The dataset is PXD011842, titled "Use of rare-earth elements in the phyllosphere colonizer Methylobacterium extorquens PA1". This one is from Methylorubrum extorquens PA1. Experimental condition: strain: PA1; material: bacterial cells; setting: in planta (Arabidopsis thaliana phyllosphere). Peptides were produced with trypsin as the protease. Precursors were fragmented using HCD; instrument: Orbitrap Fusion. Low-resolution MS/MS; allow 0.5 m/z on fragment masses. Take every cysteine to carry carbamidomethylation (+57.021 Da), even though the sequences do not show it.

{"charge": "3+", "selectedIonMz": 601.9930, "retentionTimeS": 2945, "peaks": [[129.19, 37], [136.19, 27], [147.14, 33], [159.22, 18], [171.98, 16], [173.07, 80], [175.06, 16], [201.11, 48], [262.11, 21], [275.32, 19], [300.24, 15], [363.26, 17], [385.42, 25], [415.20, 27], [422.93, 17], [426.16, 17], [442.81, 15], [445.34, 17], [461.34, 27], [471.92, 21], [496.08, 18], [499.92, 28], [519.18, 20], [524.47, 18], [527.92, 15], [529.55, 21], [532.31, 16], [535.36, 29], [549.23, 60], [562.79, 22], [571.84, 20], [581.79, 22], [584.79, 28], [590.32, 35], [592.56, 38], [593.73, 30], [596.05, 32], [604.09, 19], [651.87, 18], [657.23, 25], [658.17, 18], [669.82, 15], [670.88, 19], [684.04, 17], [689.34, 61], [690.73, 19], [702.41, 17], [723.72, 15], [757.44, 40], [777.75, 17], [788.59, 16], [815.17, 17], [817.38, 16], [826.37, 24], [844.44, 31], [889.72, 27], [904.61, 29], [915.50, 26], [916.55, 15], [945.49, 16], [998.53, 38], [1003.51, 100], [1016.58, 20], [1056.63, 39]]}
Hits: unidentified